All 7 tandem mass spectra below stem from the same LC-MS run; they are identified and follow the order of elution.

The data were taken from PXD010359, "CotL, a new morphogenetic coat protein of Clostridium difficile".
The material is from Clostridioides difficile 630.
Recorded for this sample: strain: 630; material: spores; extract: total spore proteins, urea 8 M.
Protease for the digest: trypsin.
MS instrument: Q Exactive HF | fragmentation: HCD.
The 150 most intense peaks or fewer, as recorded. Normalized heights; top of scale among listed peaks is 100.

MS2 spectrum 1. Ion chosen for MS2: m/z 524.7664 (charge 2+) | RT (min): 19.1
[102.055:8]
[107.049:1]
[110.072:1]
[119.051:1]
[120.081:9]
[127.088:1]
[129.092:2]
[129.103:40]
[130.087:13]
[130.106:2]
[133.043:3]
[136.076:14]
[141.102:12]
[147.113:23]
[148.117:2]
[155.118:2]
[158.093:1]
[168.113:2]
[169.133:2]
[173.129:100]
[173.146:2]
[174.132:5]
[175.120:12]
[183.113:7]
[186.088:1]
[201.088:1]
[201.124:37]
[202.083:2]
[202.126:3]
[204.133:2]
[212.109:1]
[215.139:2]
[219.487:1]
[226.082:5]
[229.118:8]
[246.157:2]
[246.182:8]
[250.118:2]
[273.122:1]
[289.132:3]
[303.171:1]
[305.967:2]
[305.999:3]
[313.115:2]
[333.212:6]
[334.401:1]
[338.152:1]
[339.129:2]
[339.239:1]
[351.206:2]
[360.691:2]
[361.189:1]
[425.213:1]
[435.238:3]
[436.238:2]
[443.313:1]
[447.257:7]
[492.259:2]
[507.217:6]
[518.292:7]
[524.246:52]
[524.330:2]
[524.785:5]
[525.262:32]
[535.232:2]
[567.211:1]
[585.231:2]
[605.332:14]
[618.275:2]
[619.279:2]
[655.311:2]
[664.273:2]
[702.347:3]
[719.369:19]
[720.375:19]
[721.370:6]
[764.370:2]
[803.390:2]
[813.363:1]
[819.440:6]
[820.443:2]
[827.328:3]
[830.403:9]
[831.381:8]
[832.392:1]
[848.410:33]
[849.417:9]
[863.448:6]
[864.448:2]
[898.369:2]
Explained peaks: y1+ 147.113, y2+ 246.182, y3+ 333.212, y4+ 447.257, y5+ 518.292, y6+ 605.332, y7+ 719.369, y8+ 848.410, b2+ 201.124, y1-H2O+ 129.103, y1-NH3+ 130.087, y7-NH3+ 702.347, y8-H2O+ 830.403, y8-NH3+ 831.381, b2-H2O+ 183.113, a2+ 173.129, int(AN-CO) 158.093, int(AN) 186.088, int(NS) 202.083, int(NSA) 273.122, E immonium 102.055, y1-H2O+ isotope 130.106, y1+ isotope 148.117, a2+ isotope 174.132, b2+ isotope 202.126, y8-NH3+ isotope 832.392, y8+ isotope 849.417
First choice: SLENSANSVK
Confidence in the match: almost certain, 99%
Cleavages seen: 8 of 9 | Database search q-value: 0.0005

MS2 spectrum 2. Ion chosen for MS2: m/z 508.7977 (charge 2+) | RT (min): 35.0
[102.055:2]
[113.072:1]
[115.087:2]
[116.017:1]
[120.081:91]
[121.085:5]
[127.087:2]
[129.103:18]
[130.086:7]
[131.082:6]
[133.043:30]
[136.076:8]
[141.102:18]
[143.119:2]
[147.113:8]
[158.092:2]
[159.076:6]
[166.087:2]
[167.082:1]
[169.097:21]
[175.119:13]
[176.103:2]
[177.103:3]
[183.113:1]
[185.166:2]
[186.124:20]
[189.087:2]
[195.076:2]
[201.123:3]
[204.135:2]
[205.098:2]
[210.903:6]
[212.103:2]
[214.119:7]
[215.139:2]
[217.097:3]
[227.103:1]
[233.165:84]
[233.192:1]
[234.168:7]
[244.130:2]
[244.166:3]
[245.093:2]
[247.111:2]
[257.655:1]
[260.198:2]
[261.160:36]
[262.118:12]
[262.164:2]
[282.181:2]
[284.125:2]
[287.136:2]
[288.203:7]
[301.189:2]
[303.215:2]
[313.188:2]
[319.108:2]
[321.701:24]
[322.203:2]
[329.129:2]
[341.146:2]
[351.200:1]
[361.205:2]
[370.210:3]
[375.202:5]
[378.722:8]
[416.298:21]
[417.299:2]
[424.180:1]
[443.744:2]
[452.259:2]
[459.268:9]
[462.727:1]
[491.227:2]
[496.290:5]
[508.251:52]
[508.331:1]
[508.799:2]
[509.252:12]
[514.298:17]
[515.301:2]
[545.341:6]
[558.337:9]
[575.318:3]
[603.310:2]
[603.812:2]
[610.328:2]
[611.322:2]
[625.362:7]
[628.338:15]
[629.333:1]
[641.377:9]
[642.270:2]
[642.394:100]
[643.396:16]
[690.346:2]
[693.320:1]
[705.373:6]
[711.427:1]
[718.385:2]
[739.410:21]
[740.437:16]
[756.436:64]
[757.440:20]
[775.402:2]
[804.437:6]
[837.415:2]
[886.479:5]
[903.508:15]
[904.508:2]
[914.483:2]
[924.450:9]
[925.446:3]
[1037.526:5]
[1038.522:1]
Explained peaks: y1+ 147.113, y2+ 303.215, y3+ 416.298, y4+ 545.341, y5+ 642.394, y5++ 321.701, y6+ 756.436, y6++ 378.722, y7+ 903.508, y7++ 452.259, b2+ 261.160, b3+ 375.202, y1-H2O+ 129.103, y1-NH3+ 130.086, y5-NH3+ 625.362, y5-NH3++ 313.188, y6-NH3+ 739.410, y6-NH3++ 370.210, y7-NH3+ 886.479, y7-NH3++ 443.744, a2+ 233.165, precursor++ 508.799, int(NP) 212.103, int(PE) 227.103, int(FN) 262.118, int(NPE) 341.146, int(PELR) 496.290, E immonium 102.055, F immonium 120.081, F immonium isotope 121.085, a2+ isotope 234.168, b2+ isotope 262.164, y5++ isotope 322.203, y3+ isotope 417.299, y5+ isotope 643.396, y6+ isotope 757.440, y7+ isotope 904.508
First choice: LFNPELRK
Confidence in the match: almost certain, 99%
Cleavages seen: 7 of 7 | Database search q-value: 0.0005

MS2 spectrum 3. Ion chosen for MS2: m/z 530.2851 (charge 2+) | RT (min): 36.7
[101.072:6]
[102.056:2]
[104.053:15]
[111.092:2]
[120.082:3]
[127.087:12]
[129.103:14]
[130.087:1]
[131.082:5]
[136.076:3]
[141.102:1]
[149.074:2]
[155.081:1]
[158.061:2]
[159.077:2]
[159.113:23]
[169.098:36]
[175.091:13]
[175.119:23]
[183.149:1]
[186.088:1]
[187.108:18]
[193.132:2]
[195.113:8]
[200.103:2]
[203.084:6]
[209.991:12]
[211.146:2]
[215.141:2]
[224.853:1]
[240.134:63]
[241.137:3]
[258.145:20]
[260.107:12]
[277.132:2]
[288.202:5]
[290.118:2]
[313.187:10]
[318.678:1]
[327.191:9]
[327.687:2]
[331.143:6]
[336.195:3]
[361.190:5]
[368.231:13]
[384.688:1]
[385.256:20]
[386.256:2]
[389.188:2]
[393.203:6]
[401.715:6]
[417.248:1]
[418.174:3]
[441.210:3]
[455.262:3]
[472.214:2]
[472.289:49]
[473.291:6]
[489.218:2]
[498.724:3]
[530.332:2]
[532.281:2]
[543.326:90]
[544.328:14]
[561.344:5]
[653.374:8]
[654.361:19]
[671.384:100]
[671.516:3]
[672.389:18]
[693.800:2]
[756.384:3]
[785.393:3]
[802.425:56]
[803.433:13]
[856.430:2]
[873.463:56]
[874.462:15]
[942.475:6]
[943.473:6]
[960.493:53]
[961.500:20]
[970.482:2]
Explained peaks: y1+ 175.119, y2+ 288.202, y3+ 385.256, y4+ 472.289, y5+ 543.326, y6+ 671.384, y6++ 336.195, y7+ 802.425, y7++ 401.715, y8+ 873.463, y9+ 960.493, b2+ 187.108, b3+ 258.145, b4+ 389.188, y3-NH3+ 368.231, y4-NH3+ 455.262, y6-H2O+ 653.374, y6-NH3+ 654.361, y6-H2O++ 327.191, y7-NH3+ 785.393, y7-NH3++ 393.203, y8-NH3+ 856.430, b2-H2O+ 169.098, b3-H2O+ 240.134, a2+ 159.113, a4+ 361.190, int(SA-CO) 131.082, int(SA) 159.077, int(AM-CO) 175.091, int(PI-CO) 183.149, int(QA) 200.103, int(AM) 203.084, int(PI) 211.146, int(MQ) 260.107, int(SAM) 290.118, int(AMQ) 331.143, int(SAMQ) 418.174, Q immonium 101.072, M immonium 104.053, b3-H2O+ isotope 241.137, y3+ isotope 386.256, y4+ isotope 473.291, y5+ isotope 544.328, y6+ isotope 672.389, y7+ isotope 803.433, y8+ isotope 874.462, y9+ isotope 961.500
First choice: VSAMQASPIR
Confidence in the match: almost certain, 99%
Cleavages seen: 9 of 9 | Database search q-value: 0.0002

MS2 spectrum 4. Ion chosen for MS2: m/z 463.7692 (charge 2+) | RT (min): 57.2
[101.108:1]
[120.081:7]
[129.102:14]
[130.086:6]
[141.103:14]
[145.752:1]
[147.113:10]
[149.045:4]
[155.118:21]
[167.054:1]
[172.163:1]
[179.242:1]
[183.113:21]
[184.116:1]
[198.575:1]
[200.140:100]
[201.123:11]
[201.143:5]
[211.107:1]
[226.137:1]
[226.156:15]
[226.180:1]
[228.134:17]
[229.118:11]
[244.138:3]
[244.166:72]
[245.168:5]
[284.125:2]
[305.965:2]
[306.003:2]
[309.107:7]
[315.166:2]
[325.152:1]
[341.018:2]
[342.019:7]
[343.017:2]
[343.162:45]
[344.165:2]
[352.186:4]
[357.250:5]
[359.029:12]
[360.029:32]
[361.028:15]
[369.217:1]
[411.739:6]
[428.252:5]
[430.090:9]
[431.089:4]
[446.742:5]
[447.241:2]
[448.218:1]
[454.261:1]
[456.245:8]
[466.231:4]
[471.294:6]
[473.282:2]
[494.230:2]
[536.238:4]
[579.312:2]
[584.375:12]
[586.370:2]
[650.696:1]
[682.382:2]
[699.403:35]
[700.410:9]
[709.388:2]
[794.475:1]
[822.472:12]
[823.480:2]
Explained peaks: y1+ 147.113, y2+ 244.166, y3+ 357.250, y4+ 471.294, y5+ 584.375, y6+ 699.403, b2+ 228.134, b3+ 343.162, b4+ 456.245, y1-H2O+ 129.102, y1-NH3+ 130.086, y2-H2O+ 226.156, y4-NH3+ 454.261, y6-NH3+ 682.382, y7-H2O+ 794.475, b2-NH3+ 211.107, b3-H2O+ 325.152, a2+ 200.140, a3+ 315.166, a4+ 428.252, int(ID-CO) 201.123, int(ID) 229.118, K immonium 101.108, a2+ isotope 201.143, y2+ isotope 245.168, b3+ isotope 344.165, y6+ isotope 700.410
First choice: NIDLNIPK
Confidence in the match: almost certain, 99%
Cleavages seen: 6 of 7 | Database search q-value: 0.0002

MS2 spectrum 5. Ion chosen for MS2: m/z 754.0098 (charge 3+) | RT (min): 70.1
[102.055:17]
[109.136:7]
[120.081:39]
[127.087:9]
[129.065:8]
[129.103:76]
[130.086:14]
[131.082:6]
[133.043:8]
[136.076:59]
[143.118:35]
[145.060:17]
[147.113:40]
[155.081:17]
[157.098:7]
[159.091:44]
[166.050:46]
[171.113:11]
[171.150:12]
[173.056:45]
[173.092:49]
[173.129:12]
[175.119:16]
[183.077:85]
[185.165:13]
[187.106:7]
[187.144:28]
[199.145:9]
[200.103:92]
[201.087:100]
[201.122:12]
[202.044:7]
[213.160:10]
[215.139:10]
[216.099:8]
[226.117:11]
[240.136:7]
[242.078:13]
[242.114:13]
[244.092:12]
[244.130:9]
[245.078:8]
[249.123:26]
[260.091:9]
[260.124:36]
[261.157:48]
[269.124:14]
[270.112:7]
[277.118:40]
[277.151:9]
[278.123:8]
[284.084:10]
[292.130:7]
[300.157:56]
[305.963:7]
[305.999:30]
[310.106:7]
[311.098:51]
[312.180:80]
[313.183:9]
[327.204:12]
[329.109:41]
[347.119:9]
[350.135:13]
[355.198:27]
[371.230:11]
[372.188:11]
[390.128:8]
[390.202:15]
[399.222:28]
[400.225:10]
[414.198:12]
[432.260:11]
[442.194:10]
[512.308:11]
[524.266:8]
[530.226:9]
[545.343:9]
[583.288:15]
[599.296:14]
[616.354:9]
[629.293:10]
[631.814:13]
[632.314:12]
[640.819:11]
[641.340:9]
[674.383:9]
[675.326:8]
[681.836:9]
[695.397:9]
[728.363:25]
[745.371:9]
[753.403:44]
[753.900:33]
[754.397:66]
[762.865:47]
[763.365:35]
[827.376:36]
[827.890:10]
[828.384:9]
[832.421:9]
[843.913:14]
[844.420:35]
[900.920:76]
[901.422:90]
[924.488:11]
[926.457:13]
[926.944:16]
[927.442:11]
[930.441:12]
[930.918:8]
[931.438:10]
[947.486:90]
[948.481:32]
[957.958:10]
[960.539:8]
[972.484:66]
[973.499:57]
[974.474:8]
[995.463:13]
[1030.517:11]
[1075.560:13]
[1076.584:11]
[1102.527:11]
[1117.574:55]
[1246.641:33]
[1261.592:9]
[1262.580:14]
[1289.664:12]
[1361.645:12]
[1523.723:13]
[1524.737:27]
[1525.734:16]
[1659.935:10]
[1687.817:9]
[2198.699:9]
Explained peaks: y1+ 147.113, y3+ 432.260, y4+ 545.343, y5+ 674.383, y8+ 947.486, y10+ 1117.574, y11+ 1246.641, y12+ 1361.645, y13+ 1524.737, y13++ 762.865, y14++ 827.376, y15++ 900.920, b2+ 173.056, b3+ 260.091, b4+ 347.119, y1-H2O+ 129.103, y1-NH3+ 130.086, y8-NH3+ 930.441, b3-H2O+ 242.078, b4-H2O+ 329.109, b5-H2O+ 442.194, a2+ 145.060, int(EGL) 300.157, int(IFE) 390.202, E immonium 102.055, F immonium 120.081, Y immonium 136.076, y13++ isotope 763.365, y15++ isotope 901.422, y8-NH3+ isotope 931.438, y13+ isotope 1525.734
First choice: DGSSIFEYDEGLGSEELREK
Confidence in the match: almost certain, 99%
Cleavages seen: 14 of 19 | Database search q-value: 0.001

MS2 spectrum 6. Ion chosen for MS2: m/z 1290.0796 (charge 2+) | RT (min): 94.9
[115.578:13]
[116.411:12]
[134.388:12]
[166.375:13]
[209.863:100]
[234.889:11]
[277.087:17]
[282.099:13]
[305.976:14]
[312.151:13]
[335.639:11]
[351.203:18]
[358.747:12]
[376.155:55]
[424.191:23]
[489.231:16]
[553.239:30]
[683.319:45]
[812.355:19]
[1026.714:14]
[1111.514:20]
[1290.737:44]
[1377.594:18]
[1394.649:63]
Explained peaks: y3+ 351.203, y6+ 683.319, y7+ 812.355, y9+ 1111.514, y12+ 1394.649, b3+ 424.191, b4+ 553.239, y12-NH3+ 1377.594, int(M(+15.99)E) 277.087, int(M(+15.99)EV) 376.155
First choice: YLM(+15.99)EVFEEQPADLWESNMFGK
Confidence in the match: highly likely, 90%
Cleavages seen: 7 of 20 | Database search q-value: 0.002

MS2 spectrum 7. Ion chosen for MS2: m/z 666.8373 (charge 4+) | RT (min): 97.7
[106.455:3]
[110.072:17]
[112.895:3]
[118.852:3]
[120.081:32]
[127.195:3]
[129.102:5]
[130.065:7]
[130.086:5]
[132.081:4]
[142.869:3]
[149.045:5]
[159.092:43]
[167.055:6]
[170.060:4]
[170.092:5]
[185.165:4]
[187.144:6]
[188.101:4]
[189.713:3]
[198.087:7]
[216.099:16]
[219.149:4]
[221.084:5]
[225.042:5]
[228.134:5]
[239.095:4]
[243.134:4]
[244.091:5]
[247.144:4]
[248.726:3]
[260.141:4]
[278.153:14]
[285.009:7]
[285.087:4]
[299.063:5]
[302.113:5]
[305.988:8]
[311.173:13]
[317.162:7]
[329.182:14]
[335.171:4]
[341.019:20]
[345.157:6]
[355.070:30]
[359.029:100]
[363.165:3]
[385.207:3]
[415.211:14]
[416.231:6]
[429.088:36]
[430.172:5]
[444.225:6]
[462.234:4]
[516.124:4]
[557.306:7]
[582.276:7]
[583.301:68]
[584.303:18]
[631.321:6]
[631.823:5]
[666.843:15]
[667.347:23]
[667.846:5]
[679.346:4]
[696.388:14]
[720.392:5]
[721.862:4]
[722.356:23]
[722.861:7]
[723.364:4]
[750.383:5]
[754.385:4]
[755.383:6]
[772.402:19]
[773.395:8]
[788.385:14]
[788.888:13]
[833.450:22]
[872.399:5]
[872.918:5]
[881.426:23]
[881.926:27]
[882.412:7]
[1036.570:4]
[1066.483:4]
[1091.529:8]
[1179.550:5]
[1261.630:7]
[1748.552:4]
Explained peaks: y2+ 278.153, y3+ 415.211, y5+ 583.301, y6+ 696.388, y7+ 833.450, y9+ 1091.529, y11+ 1261.630, y11++ 631.321, y14++ 788.385, y15++ 881.426, b3+ 216.099, b4+ 363.165, b5+ 462.234, y1-H2O+ 129.102, y1-NH3+ 130.086, y2-H2O+ 260.141, y13-H2O++ 721.862, y13-NH3++ 722.356, y15-NH3++ 872.918, b3-H2O+ 198.087, b4-H2O+ 345.157, b5-H2O+ 444.225, b6-H2O+ 557.306, b8-H2O+ 772.402, a3+ 188.101, a4+ 335.171, int(FV-CO) 219.149, int(LN) 228.134, int(LE) 243.134, int(DQ) 244.091, int(FV) 247.144, int(WD) 302.113, int(LNT-H2O) 311.173, int(LNT) 329.182, int(WDQ) 430.172, H immonium 110.072, F immonium 120.081, W immonium 159.092, y5+ isotope 584.303, y11++ isotope 631.823, y13-NH3++ isotope 722.861, y13-NH3++ 2nd isotope 723.364, y14++ isotope 788.888, y15++ isotope 881.926
First choice: GGTFVLNTIWDQAGLEEHLPAHMK
Confidence in the match: almost certain, 99%
Cleavages seen: 12 of 23 | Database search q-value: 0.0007